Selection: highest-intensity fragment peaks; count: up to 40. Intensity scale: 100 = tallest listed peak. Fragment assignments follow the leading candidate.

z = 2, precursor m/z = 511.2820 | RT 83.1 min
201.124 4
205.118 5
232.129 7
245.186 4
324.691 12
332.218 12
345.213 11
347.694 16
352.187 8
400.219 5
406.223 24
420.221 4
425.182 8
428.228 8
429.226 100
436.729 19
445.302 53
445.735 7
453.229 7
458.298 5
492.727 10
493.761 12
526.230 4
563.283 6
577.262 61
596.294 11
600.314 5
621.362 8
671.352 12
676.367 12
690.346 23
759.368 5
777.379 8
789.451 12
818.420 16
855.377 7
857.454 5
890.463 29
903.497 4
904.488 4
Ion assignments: {"245.19": "y_2", "332.22": "y_3", "445.30": "y_4", "577.26": "b_5", "690.35": "b_6", "759.37": "b_7-H2O", "777.38": "b_7", "890.46": "b_8"}
Best candidate: GNYELISLL
Certainty: 55%
Not ruled out: IQDGYLSLL [25%]
More than one sequence is compatible with the scan.
Looks chimeric with: SLAQYLINV, charge 2, m/z 510.79; its peaks: b_2 201.12, y_2 232.13, y_3 345.21, b_4 400.22, y_4 458.30, b_5 563.28, y_5 621.36, b_6 676.37, b_7 789.45, b_8 903.50

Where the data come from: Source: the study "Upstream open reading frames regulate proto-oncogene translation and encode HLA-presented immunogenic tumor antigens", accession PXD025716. The sample was taken from Homo sapiens. The sample: material: CD34-enriched hematopoietic progenitor cells from mobilized blood; clinical group: benign (no hematological malignancy); extract: HLA class I peptides (W6/32 immunoaffinity); method: nano-LC-MS/MS, Orbitrap Fusion Lumos, CID, positive. No protease digestion was performed before the peptides were measured. Peptides were fragmented with CID.